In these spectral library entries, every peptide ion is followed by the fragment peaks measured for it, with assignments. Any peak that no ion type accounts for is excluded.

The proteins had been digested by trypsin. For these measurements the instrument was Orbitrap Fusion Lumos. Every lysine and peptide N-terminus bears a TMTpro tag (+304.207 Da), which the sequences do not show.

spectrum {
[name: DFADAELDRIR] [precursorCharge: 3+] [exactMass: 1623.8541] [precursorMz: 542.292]
175.119(26) = y1
222.655(19) = y3 2+
288.203(8) = y2
305.214(14) = cleaved tag
336.711(34) = y5 2+
420.240(22) = b1
427.276(7) = y3-NH3
436.750(100) = y7 2+
444.304(20) = y3
494.264(6) = y8 2+
567.309(22) = b2
603.315(54) = y10 2+
638.345(12) = b3
654.405(5) = y5-H2O
655.391(17) = y5-NH3
669.336(10) = b9 2+
753.373(35) = b4
784.432(11) = y6-NH3
824.410(8) = b5
854.482(6) = y7-H2O
855.471(14) = y7-NH3
872.496(7) = y7
953.458(8) = b6
970.492(14) = y8-NH3
1041.529(10) = y9-NH3
1181.564(4) = b8
1188.594(6) = y10-NH3
}
Confidence: 99%

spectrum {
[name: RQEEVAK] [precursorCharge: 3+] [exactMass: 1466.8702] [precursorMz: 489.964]
231.161(9) = b1 2+
286.678(12) = b2-NH3 2+
305.213(25) = cleaved tag
351.200(10) = b3-NH3 2+
359.711(32) = b3 2+
424.233(78) = b4 2+
451.320(74) = y1
473.768(34) = b5 2+
509.286(28) = b6 2+
522.357(100) = y2
572.346(20) = b2-NH3
701.390(44) = b3-NH3
718.420(10) = b3
750.465(23) = y4
819.462(11) = a4
830.432(51) = b4-NH3
847.458(34) = b4
879.512(9) = y5
918.530(8) = a5
929.501(16) = b5-NH3
946.527(22) = b5
989.566(22) = y6-H2O
1000.533(10) = b6-NH3
1017.565(33) = b6
}
Confidence: 99%